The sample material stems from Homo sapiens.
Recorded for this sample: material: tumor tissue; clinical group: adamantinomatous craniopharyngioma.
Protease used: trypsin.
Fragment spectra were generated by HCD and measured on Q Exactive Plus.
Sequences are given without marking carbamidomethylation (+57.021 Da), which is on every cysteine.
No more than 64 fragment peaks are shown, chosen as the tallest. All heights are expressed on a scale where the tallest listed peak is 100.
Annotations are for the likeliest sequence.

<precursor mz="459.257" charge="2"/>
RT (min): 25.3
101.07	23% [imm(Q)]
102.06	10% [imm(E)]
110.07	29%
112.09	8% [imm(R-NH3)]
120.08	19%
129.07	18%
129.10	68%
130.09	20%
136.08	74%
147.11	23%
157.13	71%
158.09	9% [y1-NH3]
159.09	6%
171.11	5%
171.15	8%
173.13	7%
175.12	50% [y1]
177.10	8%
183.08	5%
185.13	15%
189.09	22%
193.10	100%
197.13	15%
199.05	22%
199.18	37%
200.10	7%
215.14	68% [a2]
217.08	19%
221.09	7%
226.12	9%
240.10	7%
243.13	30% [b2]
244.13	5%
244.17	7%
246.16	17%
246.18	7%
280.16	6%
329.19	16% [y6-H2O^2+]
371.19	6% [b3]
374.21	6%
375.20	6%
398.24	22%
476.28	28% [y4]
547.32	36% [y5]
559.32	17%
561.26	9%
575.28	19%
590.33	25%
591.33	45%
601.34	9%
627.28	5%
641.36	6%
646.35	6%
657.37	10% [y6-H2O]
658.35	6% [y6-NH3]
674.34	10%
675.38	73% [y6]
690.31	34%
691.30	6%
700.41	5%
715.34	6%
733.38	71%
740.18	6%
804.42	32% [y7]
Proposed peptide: IEQASLTR, probability 0.99
Calculated mass: 916.4978 Da
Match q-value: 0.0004
Protein: Antiviral innate immune response effector IFIT1 (IFIT1, P09914)
Protein's organism: Homo sapiens
Observed mass: 916.499 Da
Order taken from the database: S5-T7